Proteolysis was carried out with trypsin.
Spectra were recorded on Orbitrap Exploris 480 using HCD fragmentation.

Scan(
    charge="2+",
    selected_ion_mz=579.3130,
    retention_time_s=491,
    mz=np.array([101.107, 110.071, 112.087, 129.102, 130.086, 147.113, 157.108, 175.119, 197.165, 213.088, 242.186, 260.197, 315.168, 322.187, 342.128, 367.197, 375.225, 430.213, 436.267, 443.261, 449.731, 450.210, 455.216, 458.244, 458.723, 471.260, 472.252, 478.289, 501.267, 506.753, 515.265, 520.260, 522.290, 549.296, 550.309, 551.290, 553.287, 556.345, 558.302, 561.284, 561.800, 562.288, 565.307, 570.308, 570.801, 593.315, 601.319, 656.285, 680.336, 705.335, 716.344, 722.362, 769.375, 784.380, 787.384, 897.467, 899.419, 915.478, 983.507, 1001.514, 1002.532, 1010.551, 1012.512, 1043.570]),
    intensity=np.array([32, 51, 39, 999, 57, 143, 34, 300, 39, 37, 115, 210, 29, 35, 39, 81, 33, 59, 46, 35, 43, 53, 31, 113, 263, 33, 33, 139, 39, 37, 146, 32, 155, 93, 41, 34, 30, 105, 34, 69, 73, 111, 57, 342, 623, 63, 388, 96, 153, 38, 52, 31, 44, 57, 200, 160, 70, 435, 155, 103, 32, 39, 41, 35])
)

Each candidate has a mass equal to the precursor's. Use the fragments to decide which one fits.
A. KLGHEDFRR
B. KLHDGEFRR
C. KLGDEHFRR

Candidate A: KLGHEDFRR. The matched b and y ions number 12 for A, 8 for B and 8 for C.

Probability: 0.99
Marked peaks:
| m/z | ion |
|---|---|
| 175.12 | y1 +R |
| 478.29 | y3 +FR |
| 593.32 | y4 +D |
| 722.36 | y5 +E |
| 430.21 | y6²⁺ +H |
| 458.72 | y7²⁺ +G |
| 515.27 | y8²⁺ +L |
| 242.19 | b2 +KL |
| 436.27 | b4 +GH |
| 565.31 | b5 +E |
| 680.34 | b6 +D |
| 983.51 | b8 +FR |
| 157.11 | y1-H2O |
| 705.34 | y5-NH3 |
| 899.42 | y7-NH3 |
| 450.21 | y7-NH3²⁺ |
| 506.75 | y8-NH3²⁺ |
| 101.11 | a1 |
| 570.31 | prec-H2O²⁺ |
| 570.80 | prec-NH3²⁺ |
| 110.07 | Imm-H |
| 112.09 | Imm-R-NH3 |